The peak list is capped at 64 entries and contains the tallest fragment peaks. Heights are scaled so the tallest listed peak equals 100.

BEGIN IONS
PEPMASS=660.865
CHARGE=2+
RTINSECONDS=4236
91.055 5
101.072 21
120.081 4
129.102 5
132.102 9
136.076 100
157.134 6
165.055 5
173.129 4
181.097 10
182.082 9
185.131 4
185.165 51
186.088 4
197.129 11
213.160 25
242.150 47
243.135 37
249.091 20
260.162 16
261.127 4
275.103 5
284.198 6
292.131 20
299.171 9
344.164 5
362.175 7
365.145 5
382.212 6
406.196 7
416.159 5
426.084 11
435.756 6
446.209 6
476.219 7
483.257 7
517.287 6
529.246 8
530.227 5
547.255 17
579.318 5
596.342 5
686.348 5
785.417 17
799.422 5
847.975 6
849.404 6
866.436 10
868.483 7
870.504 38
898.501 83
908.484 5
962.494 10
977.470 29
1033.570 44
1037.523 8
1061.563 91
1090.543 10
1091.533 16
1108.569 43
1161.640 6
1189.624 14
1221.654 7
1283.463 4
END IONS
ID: VLAERESLYQL
Estimated confidence: 0.99
Alternative assignments: none close
Elemental formula: C59H97N15O19; Calculated monoisotopic mass: 1319.7085 Da; Explained intensity: 71%; Protein match: [F-actin]-monooxygenase MICAL1 (MICAL1, Q8TDZ2); Location: 432-442; Organism: Homo sapiens; Observed mass: 1319.715 Da; Order taken from the database: R5-S7
Identified fragments: imm Q at 101.072 | y1 at 132.102 | imm Y at 136.076 | int. LA-CO at 157.134 | int. LA at 185.131 | a2 at 185.165 | b2 at 213.160 | y2-H2O at 242.150 | y2-NH3 at 243.135 | y2 at 260.162 | b3 at 284.198 | int. YQ at 292.131 | y3-NH3 at 406.196 | b7 at 785.417 | a8 at 870.504 | b8 at 898.501 | y7 at 908.484 | a9 at 1033.570 | y8 at 1037.523 | b9 at 1061.563 | y9-H2O at 1090.543 | y9-NH3 at 1091.533 | y9 at 1108.569 | b10 at 1189.624 | y10 at 1221.654

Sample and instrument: Taxonomy: Homo sapiens. The sample: extract: MHC class I immunoprecipitated peptides. Note that the peptides were measured with no protease digestion. Data were collected on orbitrap.